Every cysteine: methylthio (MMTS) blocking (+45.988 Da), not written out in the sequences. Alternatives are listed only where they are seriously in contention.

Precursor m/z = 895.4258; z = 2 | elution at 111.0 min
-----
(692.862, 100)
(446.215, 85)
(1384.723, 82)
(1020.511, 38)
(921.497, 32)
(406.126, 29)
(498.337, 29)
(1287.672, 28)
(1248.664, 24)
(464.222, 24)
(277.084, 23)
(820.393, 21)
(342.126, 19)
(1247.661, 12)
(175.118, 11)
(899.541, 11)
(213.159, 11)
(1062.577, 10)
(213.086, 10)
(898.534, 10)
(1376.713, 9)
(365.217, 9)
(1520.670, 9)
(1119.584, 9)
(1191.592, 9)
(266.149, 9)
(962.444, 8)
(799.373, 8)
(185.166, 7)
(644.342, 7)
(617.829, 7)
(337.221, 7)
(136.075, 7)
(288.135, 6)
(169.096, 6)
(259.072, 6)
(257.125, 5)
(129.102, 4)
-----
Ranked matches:
1) M[Oxidation]EEPPAVSLLQDW[Oxidation]SR 75%
Peak assignments:
- y1, 175.118
- y3, 464.222
- y6, 820.393
- y8, 1020.511
- y9, 1119.584
- y11, 1287.672
- y11^2, 644.342
- y12, 1384.723
- y12^2, 692.862
- b2, 277.084
- b3, 406.126
- y3-18, 446.215
- b2-64, 213.086
- b2-18, 259.072
- b3-64, 342.126
- int. PA, 169.096
- int. PPA, 266.149
- int. PPAV, 365.217

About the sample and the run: Source species: Homo sapiens. The study identifies PHF3 as a reader of the phosphorylated RNA polymerase II C-terminal domain and a regulator of transcription and mRNA stability. This dataset maps the PHF3 interactome: FLAG-tagged PHF3 was transiently expressed in HEK293T cells and immunoprecipitated with anti-FLAG beads, with empty-vector immunoprecipitations as controls, across several independent experiments. Sample details: strain: HEK293T; material: cells (anti-FLAG immunoprecipitate); treatment: empty vector control; time: 48 h after transfection; extract: glycine eluate, trypsin digest. For digestion, trypsin was used. Fragmentation was carried out by HCD, with Q Exactive as the instrument.